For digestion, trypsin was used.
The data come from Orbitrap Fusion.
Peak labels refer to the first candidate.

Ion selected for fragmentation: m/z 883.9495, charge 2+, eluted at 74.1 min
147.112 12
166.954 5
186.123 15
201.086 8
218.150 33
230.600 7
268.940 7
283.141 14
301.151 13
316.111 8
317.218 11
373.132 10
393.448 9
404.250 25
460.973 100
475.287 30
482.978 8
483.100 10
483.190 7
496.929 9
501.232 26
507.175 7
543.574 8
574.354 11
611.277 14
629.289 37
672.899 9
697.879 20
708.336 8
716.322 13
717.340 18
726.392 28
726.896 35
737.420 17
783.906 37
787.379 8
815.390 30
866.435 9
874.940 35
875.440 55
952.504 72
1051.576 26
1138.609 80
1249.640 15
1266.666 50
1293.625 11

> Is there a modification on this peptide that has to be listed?
No, none.

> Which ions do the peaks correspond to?
* 147.112 = y1 +K
* 218.150 = y2 +A
* 317.218 = y3 +V
* 404.250 = y4 +S
* 475.287 = y5 +A
* 574.354 = y6 +V
* 737.420 = y7 +Y
* 952.504 = y9 +SQ
* 1051.576 = y10 +V
* 1138.609 = y11 +S
* 1266.666 = y12 +Q
* 697.879 = y13++ +K
* 726.392 = y14++ +G
* 783.906 = y15++ +D
* 201.086 = b2 +AE
* 316.111 = b3 +D
* 373.132 = b4 +G
* 501.232 = b5 +K
* 629.289 = b6 +Q
* 716.322 = b7 +S
* 815.390 = b8 +V
* 1249.640 = y12-NH3
* 611.277 = b6-H2O
* 717.340 = b14-NH3++
* 874.940 = precursor-H2O++
* 875.440 = precursor-NH3++
* 186.123 = int GK
* 301.151 = int DGK
* 726.896 = y14++ isotope

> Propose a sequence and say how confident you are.
#1 AEDGKQSVSQYVASVAK 0.99